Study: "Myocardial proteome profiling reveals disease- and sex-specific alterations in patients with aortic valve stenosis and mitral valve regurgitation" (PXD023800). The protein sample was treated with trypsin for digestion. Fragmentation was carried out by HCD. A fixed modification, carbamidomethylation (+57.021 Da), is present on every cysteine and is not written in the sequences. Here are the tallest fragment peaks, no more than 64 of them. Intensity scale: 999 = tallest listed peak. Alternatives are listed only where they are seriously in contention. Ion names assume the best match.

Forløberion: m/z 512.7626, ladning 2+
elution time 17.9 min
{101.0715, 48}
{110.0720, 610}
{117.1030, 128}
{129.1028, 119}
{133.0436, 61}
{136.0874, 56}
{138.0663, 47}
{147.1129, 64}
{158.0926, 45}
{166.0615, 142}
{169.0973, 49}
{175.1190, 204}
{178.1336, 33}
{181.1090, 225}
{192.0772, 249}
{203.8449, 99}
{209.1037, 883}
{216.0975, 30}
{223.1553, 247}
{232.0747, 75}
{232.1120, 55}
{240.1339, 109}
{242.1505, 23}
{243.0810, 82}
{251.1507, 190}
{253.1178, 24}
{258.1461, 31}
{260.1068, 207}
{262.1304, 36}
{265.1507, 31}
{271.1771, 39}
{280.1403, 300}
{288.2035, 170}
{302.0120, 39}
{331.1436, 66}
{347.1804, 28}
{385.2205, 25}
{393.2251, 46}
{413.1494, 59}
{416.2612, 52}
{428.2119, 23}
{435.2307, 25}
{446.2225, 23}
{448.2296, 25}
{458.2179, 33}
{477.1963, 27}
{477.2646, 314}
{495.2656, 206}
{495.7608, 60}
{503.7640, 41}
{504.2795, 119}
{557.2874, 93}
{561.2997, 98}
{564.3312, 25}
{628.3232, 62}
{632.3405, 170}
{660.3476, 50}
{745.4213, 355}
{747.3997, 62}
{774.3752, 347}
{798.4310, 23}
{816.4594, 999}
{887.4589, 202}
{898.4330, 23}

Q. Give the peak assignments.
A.
175.1190,y1
288.2035,y2
416.2612,y3
774.3752,y6
887.4589,y7
251.1507,b2
158.0926,y1-NH3
271.1771,y2-NH3
435.2307,y7-H2O++
347.1804,b3-H2O
223.1553,a2
101.0715,Q immonium
110.0720,H immonium

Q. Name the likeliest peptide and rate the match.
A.
1. HLNEDQLR: confident

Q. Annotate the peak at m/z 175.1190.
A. The peak at m/z 175.1190 is y1: the last residue (R), charge 1+.

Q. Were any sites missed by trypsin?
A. Zero.

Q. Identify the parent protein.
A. Troponin T, cardiac muscle (TNNT2, P45379), residues 233 to 240.

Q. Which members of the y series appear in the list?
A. y1, y2, y3, y6 and y7.